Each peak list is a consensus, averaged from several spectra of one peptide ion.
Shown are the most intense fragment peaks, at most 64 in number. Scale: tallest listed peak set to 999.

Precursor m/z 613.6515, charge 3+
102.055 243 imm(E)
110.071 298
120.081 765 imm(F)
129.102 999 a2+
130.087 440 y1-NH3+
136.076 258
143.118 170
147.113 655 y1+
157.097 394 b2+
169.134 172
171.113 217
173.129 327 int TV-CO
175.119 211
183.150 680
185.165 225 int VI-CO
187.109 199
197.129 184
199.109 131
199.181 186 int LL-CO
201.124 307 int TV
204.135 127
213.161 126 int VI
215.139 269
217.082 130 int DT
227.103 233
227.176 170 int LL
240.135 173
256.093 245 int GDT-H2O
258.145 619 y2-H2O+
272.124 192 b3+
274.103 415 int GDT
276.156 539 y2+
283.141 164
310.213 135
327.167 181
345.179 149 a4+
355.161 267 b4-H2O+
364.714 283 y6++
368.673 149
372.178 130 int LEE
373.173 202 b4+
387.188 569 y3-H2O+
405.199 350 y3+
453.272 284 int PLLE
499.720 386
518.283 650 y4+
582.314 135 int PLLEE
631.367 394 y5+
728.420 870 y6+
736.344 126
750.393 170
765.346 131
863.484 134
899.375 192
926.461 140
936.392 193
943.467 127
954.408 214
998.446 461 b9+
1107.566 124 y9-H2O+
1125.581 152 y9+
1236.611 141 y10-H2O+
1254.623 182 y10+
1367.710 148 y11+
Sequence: VGDTVIEFDLPLLEEK plus a sodium ion in place of a proton (+21.982 Da), site not determined (almost certain, 99%)
Species: Escherichia coli

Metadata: Sample organism: Escherichia coli. These are HCD spectra.